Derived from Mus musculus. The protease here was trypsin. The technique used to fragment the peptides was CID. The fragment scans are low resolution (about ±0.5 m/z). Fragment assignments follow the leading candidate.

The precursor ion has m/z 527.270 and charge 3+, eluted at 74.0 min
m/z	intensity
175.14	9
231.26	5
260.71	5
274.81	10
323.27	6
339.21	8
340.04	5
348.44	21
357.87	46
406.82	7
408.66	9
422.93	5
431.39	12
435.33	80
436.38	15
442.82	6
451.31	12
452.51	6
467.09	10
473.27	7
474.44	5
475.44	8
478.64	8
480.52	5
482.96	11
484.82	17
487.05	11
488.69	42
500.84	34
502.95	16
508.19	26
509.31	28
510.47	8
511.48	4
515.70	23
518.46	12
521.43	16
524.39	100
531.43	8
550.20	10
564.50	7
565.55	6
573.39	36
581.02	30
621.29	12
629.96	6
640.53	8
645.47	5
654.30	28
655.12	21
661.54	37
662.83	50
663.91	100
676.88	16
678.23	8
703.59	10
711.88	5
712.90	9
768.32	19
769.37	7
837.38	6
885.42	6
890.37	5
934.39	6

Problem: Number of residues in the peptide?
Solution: 10 amino acid residues.

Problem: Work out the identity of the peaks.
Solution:
  175.14 y1 +R
  435.33 y3 +LF
  550.20 y4 +D
  621.29 y5 +A
  768.32 y6 +F
  231.26 b1 2+ +(+304.21)-R
  274.81 b2 2+ +S
  645.47 b3 +P
  323.27 b3 2+
  406.82 b4 2+ +S(+79.97)
  480.52 b5 2+ +F
  515.70 b6 2+ +A
  573.39 b7 2+ +D
  629.96 b8 2+ +L
  703.59 b9 2+ +F
  837.38 y7-H3PO4
  934.39 y8-H3PO4
  357.87 b4-H3PO4 2+
  431.39 b5-H3PO4 2+
  524.39 b7-H3PO4 2+
  581.02 b8-H3PO4 2+
  654.30 b9-H3PO4 2+
  521.43 p-H2O 3+
  436.38 y3 M+1
  769.37 y6 M+1

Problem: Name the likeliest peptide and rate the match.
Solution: (+304.21)-RSPS(+79.97)FADLFR [0.98]

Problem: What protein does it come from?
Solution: Solute carrier family 22 member 1 (Slc22a1, O08966), residues 331 to 340.

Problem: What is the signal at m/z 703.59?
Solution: What appears at m/z 703.59 is b9 2+, namely the first 9 residues (RSPSFADLF), charge 2+.

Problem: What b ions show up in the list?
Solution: b1, b2, b3, b4, b5, b6, b7, b8 and b9.